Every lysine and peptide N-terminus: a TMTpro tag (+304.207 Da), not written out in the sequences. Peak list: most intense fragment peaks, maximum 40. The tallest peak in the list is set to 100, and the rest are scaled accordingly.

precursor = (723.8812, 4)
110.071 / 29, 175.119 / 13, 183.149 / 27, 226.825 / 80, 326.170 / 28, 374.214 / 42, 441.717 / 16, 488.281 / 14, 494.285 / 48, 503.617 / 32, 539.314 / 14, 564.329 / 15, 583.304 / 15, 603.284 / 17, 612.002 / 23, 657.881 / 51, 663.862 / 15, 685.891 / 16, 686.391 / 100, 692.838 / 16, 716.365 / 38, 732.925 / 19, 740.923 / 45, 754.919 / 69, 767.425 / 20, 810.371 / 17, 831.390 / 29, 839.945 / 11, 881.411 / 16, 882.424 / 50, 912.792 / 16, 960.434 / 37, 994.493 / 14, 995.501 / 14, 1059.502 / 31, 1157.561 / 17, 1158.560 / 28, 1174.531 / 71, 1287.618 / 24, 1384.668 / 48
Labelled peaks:
mz,ion
175.119,y(1)
374.214,y(3)
603.284,y(5)
716.365,y(6)
831.390,y(7)
960.434,y(8)
1059.502,y(9)
1174.531,y(10)
1287.618,y(11)
1384.668,y(12)
692.838,y(12)++
539.314,b(2)
767.425,b(4)
657.881,b(6)++
686.391,b(7)++
754.919,b(8)++
503.617,b(8)+++
612.002,b(11)+++
326.170,int PID
110.071,Imm-H
Possible identities:
1. SFLDKDGHPIDVEDINDQAR	confident
PTMs: only the fixed ones
Error: +1.6 ppm
Share of listed intensity explained: 60%
Backbone bonds with an ion: 14 of 19
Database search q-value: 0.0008

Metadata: Digest: trypsin. Recorded on Orbitrap Fusion Lumos.